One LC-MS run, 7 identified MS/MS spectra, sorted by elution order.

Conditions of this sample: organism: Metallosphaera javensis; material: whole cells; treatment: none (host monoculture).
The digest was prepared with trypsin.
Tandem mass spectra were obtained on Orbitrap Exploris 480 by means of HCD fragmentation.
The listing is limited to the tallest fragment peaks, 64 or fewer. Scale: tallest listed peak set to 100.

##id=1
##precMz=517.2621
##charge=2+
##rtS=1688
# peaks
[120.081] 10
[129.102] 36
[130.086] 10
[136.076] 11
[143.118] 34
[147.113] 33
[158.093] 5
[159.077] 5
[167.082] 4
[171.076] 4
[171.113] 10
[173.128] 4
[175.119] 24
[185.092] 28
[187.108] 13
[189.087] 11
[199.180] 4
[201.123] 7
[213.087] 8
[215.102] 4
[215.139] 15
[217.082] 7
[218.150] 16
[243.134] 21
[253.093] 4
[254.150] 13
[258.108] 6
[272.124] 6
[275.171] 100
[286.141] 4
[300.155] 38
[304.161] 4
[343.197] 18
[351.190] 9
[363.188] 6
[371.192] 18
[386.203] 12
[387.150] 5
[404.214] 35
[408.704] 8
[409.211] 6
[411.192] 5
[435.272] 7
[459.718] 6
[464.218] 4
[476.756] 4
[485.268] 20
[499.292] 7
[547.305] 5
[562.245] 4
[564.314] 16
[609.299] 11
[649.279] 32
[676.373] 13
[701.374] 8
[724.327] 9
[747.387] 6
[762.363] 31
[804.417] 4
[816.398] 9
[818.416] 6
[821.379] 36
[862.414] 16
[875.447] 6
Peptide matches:
1) ASILSEEER, 90%
Molecular formula: C42H72N12O18; Error: +0.9 ppm; Intensity explained: 14%
Fragment assignments: 158.093 y1-17, 159.077 b2, 175.119 y1, 254.150 b3-18, 304.161 y2, 562.245 y4, 649.279 y5, 762.363 y6, 875.447 y7
Likely also present: AVDAEALTDK, charge 2, m/z 516.76; its peaks: 147.113 y1, 171.113 b2, 286.141 b3, 363.188 y3, 547.305 y5, 747.387 y7, 862.414 y8

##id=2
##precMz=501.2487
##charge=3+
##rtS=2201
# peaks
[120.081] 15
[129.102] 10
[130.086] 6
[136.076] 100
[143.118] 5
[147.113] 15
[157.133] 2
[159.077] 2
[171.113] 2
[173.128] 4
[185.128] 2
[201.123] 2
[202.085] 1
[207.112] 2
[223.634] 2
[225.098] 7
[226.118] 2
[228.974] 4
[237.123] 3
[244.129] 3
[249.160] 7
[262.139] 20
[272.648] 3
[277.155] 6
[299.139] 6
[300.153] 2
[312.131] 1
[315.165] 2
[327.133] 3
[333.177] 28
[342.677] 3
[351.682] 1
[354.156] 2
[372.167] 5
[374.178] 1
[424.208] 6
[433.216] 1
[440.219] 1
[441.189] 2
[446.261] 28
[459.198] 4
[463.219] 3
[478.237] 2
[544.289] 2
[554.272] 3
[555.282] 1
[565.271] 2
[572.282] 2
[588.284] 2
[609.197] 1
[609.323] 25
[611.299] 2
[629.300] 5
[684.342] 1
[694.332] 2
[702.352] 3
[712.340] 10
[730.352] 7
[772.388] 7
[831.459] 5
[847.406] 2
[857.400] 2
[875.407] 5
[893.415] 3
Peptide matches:
1) FSHSLGTYYLADK, 99%
Molecular formula: C70H100N16O21; Error: -0.4 ppm; Intensity explained: 88%
Fragment assignments: 120.081 immonium F, 129.102 y1-18, 130.086 y1-17, 136.076 immonium Y, 143.118 internal LG-28, 147.113 y1, 157.133 internal LA-28, 159.077 internal GT, 171.113 internal LG, 173.128 internal SL-28, 185.128 internal LA, 201.123 internal SL, 207.112 a2, 223.634 y4^2, 225.098 internal SH, 244.129 y2-18, 249.160 internal YL-28, 262.139 y2, 277.155 internal YL, 299.139 internal YY-28, 300.153 internal LAD, 312.131 internal SHS, 315.165 y3-18, 327.133 internal YY, 333.177 y3, 354.156 b3-18, 372.167 b3, 440.219 internal YYL, 441.189 b4-18, 446.261 y4, 459.198 b4, 463.219 internal YLAD, 544.289 a5, 554.272 b5-18, 572.282 b5, 609.323 y5, 611.299 b6-18, 629.300 b6, 712.340 b7-18, 730.352 b7, 772.388 y6, 875.407 b8-18, 893.415 b8

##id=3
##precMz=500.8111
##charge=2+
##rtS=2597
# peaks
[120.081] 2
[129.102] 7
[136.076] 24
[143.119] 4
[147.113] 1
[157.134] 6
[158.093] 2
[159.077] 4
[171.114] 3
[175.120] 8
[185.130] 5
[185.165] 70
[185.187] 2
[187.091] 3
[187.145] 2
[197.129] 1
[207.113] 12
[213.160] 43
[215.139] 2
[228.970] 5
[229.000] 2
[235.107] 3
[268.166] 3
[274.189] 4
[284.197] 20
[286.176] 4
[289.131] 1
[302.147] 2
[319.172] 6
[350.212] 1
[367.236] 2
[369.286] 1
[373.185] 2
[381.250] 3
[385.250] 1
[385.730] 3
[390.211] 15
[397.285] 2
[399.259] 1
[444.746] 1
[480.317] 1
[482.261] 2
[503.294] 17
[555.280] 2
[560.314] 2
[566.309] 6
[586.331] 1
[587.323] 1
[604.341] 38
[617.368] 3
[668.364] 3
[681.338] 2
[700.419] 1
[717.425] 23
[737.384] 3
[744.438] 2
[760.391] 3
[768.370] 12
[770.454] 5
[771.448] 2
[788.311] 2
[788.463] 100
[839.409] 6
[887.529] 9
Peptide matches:
1) LVALTLAGSR, 99%
Molecular formula: C44H81N13O13; Error: -0.0 ppm; Intensity explained: 75%
Fragment assignments: 143.119 internal VA-28, 157.134 internal AL-28, 158.093 y1-17, 171.114 internal VA, 175.120 y1, 185.130 internal AL, 185.165 a2, 187.145 internal LT-28, 197.129 internal LT-18, 213.160 b2, 215.139 internal LT, 268.166 internal ALT-18, 284.197 b3, 286.176 internal ALT, 302.147 y3-17, 319.172 y3, 350.212 y7-18^2, 369.286 a4, 373.185 y4-17, 385.730 y8-18^2, 390.211 y4, 397.285 b4, 399.259 internal ALTL, 480.317 b5-18, 503.294 y5, 586.331 y6-18, 604.341 y6, 717.425 y7, 770.454 y8-18, 788.463 y8, 887.529 y9

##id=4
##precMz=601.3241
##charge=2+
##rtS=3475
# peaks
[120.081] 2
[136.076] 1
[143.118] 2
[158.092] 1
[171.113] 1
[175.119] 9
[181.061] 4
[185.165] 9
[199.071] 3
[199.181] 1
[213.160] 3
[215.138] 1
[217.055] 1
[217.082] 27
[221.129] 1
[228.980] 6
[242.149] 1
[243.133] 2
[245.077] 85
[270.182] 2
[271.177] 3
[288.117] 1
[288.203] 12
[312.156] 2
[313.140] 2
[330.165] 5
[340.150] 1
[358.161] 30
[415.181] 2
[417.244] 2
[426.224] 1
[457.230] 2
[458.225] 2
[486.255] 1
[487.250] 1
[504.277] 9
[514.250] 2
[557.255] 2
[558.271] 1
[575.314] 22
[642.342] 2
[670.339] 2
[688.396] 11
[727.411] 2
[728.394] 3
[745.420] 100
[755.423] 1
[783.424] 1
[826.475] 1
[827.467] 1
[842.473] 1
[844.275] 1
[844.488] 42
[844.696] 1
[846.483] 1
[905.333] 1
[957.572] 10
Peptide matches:
1) DELVGLASEIR, 99%
Molecular formula: C51H88N14O19; Error: -1.1 ppm; Intensity explained: 90%
Fragment assignments: 143.118 internal GL-28, 158.092 y1-17, 171.113 internal GL, 175.119 y1, 185.165 internal LV-28, 213.160 internal LV, 215.138 internal EL-28, 217.082 a2, 242.149 internal GLA, 243.133 internal EL, 245.077 b2, 270.182 internal LVG, 271.177 y2-17, 288.117 internal ASE, 288.203 y2, 330.165 a3, 340.150 b3-18, 358.161 b3, 417.244 y3, 457.230 b4, 486.255 a5, 487.250 y4-17, 504.277 y4, 514.250 b5, 575.314 y5, 688.396 y6, 727.411 y7-18, 728.394 y7-17, 745.420 y7, 826.475 y8-18, 827.467 y8-17, 844.488 y8, 957.572 y9

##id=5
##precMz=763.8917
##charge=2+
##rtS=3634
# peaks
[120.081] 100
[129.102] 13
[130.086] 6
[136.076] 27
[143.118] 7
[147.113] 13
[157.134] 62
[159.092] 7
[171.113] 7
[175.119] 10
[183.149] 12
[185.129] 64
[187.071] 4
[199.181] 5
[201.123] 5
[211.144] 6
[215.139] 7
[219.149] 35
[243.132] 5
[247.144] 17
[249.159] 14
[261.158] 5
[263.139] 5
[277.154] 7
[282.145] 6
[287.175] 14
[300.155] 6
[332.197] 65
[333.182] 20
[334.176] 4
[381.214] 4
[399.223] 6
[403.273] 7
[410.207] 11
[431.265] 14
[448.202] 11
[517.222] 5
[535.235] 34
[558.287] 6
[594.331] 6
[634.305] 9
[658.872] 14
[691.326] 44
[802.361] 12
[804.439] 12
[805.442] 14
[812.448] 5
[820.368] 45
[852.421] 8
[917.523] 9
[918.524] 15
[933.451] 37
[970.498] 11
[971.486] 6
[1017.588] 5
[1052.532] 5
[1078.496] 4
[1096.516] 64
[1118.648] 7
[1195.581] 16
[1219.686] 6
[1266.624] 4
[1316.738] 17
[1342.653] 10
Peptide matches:
1) AIFVYIEGVSDGEK, 99%
Molecular formula: C70H107N15O23; Error: +1.6 ppm; Intensity explained: 77%
Fragment assignments: 120.081 immonium F, 129.102 y1-18, 130.086 y1-17, 136.076 immonium Y, 147.113 y1, 157.134 a2, 185.129 b2, 187.071 internal EG, 215.139 internal IE-28, 219.149 internal FV-28, 243.132 internal IE, 247.144 internal FV, 249.159 internal YI-28, 261.158 internal IF, 263.139 internal VY, 277.154 internal YI, 282.145 internal IEG-18, 300.155 internal IEG, 332.197 b3, 399.223 internal IEGV, 403.273 a4, 410.207 internal FVY, 431.265 b4, 448.202 y4, 517.222 y5-18, 535.235 y5, 594.331 b5, 634.305 y6, 691.326 y7, 802.361 y8-18, 820.368 y8, 933.451 y9, 1078.496 y10-18, 1096.516 y10, 1195.581 y11, 1342.653 y12

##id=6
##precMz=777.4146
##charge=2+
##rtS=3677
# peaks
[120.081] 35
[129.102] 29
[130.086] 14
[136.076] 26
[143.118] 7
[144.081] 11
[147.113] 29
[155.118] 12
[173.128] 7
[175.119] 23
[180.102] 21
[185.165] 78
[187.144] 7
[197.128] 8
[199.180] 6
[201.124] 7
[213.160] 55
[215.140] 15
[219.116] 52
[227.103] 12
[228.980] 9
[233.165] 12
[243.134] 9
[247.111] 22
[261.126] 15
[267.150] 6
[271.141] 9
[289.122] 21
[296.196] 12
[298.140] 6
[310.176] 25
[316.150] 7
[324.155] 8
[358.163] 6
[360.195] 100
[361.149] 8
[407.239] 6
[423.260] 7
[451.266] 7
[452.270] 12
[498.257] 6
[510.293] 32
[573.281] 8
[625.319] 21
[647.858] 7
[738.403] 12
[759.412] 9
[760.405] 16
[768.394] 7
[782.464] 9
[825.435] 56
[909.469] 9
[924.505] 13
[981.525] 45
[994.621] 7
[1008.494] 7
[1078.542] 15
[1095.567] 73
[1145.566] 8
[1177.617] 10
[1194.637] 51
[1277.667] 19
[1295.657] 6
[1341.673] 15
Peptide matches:
1) VIM[+15.9949]VNGVSLDSLYK, 99%
Molecular formula: C69H116N16O22S; Error: -1.6 ppm; Intensity explained: 70%
Fragment assignments: 129.102 y1-18, 130.086 y1-17, 136.076 immonium Y, 147.113 y1, 173.128 internal SL-28, 185.165 a2, 201.124 internal SL, 213.160 b2, 219.116 internal M[+15.9949]V-28, 247.111 internal M[+15.9949]V, 261.126 internal IM[+15.9949], 271.141 internal VNG, 296.196 b3-64, 298.140 internal SLD-18, 310.176 y2, 316.150 internal SLD, 360.195 b3, 423.260 y3, 510.293 y4, 625.319 y5, 738.403 y6, 825.435 y7, 924.505 y8, 981.525 y9, 1078.542 y10-17, 1095.567 y10, 1177.617 y11-17, 1194.637 y11, 1277.667 y12-64, 1341.673 y12

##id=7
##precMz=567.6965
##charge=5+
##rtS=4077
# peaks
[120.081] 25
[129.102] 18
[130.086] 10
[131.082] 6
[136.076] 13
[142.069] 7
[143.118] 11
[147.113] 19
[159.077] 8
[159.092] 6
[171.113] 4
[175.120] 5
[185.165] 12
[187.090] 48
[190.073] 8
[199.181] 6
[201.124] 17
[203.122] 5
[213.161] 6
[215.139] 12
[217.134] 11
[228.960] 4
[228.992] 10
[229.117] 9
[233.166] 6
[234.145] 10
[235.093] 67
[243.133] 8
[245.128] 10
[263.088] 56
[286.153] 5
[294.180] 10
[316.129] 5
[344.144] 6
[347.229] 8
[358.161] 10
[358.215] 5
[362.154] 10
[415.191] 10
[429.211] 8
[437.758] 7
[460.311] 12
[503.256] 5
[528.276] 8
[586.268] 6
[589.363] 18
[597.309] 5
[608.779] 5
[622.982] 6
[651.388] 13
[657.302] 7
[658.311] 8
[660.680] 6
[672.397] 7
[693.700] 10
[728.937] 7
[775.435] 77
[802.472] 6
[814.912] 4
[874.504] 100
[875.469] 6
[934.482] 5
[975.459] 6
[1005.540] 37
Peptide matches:
1) LEDLDAVVLTHAHLDHSGM[+15.9949]IPFLFK, 99%
Molecular formula: C130H200N32O37S; Error: -0.4 ppm; Intensity explained: 19%
Fragment assignments: 120.081 immonium F, 129.102 y1-18, 130.086 y1-17, 147.113 y1, 215.139 a2, 243.133 b2, 294.180 y2, 358.161 b3, 528.276 y9^2, 586.268 b5, 622.982 b17^3, 651.388 y5, 657.302 b6, 660.680 y17^3, 693.700 y18^3, 814.912 y14^2